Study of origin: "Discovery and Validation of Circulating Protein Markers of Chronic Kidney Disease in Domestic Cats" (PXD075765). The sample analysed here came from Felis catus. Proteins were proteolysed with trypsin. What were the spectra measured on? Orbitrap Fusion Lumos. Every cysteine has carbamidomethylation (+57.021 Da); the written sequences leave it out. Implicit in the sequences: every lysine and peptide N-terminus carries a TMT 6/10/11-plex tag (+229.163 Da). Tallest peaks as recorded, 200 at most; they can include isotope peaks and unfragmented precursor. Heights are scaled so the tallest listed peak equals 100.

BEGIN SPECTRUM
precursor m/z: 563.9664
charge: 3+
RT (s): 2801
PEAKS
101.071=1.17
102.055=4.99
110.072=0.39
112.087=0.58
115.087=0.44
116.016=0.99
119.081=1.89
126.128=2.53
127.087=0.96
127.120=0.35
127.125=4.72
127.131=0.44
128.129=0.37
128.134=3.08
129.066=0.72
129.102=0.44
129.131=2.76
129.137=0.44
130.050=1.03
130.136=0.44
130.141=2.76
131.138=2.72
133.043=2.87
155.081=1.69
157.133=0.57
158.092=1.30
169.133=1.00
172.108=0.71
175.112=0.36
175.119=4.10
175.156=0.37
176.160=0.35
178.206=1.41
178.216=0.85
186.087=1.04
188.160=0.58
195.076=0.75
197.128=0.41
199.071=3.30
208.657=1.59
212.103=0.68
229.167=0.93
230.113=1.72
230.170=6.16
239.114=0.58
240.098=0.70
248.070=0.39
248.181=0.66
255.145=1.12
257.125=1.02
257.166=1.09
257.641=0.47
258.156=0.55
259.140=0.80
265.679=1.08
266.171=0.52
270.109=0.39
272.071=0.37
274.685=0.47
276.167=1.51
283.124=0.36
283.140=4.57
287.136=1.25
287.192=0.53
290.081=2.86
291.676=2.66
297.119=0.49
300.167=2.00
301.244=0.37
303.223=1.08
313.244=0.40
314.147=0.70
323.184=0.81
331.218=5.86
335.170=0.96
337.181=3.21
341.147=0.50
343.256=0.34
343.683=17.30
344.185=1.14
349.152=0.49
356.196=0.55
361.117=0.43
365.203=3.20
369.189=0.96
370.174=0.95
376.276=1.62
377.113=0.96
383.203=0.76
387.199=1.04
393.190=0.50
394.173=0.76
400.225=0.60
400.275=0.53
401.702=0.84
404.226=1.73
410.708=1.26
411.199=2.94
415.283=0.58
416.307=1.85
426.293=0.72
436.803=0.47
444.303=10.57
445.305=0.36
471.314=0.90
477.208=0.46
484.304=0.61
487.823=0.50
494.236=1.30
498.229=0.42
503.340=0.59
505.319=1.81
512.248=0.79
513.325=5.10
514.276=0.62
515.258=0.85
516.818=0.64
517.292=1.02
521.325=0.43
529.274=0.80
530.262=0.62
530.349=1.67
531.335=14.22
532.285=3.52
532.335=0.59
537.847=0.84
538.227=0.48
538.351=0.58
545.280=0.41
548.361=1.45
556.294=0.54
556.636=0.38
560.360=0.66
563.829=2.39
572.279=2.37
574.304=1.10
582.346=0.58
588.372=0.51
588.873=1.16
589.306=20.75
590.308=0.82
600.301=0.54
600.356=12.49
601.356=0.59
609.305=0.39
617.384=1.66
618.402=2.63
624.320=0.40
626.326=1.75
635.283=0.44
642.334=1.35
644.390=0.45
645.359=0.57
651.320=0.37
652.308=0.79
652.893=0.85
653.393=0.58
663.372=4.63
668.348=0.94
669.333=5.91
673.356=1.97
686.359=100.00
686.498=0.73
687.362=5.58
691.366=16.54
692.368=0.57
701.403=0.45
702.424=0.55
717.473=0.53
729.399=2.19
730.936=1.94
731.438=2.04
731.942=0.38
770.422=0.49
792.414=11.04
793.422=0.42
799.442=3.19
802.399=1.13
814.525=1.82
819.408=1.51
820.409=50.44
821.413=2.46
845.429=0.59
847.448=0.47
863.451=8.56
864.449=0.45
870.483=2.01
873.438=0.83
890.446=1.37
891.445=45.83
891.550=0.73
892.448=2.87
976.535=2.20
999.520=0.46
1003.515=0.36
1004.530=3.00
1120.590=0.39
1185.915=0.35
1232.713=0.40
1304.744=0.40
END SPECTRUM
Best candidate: TISCEAIPGQQTR
Probability: 99%
Other candidates: none
Mods: only the fixed ones; Elemental formula: C67[13C]4H121N20[15N]O24S; Monoisotopic mass: 1688.8719 Da; Cleavages seen: 12 of 12; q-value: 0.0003; From protein: Complement factor properdin (CFP, A0ABI7W0Q3); Location: 335-347; Taxon: Felis catus; Observed mass: 1688.877 Da
What each peak is: 686.359 (y6), 820.409 (b5), 891.445 (b6), 589.306 (y5), 343.683 (y6^2+), 691.366 (b4), 531.335 (b3), 792.414 (a5), 444.303 (b2), 863.451 (a6), 230.170 (whole tag), 669.333 (y6-NH3), 331.218 (b1), 687.362 (y6 isotope), 513.325 (b3-H2O), 102.055 (imm E), 127.125 (tag reporter), 663.372 (a4), 283.140 (internal PGQ), 175.119 (y1), 532.285 (y4), 799.442 (y7), 128.134 (tag reporter), 1004.530 (b7), 411.199 (internal PGQQ), 892.448 (b6 isotope), 133.043 (imm C(cam)), 290.081 (internal CE), 130.141 (tag reporter), 129.131 (tag reporter), 131.138 (tag reporter), 126.128 (tag reporter), 821.413 (b5 isotope), 572.279 (y5-NH3), 976.535 (a7), 870.483 (y8), 673.356 (b4-H2O), 416.307 (a2), 404.226 (y3), 230.113 (internal QT), 155.081 (internal PG), 276.167 (y2), 158.092 (y1-NH3), 101.071 (imm Q), 344.185 (y6^2+ isotope), 802.399 (b5-H2O), 303.223 (a1), 186.087 (internal GQ), 387.199 (y3-NH3), 257.125 (internal QQ), 127.087 (internal PG-CO), 335.170 (y6-NH3^2+), 377.113 (internal SCE), 668.348 (y6-H2O), 515.258 (y4-NH3), 873.438 (b6-H2O), 590.308 (y5 isotope), 259.140 (y2-NH3), 512.248 (internal PGQQT), 426.293 (b2-H2O), 314.147 (internal GQQ), 212.103 (internal QT-H2O), 514.276 (y4-H2O), 400.225 (y7^2+), 503.340 (a3), 532.335 (b3 isotope), 112.087 (imm R-NH3), 692.368 (b4 isotope), 258.156 (y2-H2O), 257.641 (y4-H2O^2+), 999.520 (y9), 864.449 (a6 isotope), 127.131 (tag reporter), 130.136 (tag reporter), 129.137 (tag reporter), 361.117 (internal CEA), 793.422 (a5 isotope), 248.070 (internal SC), 128.129 (tag reporter), 272.071 (internal CE-H2O), 445.305 (b2 isotope), 127.120 (tag reporter)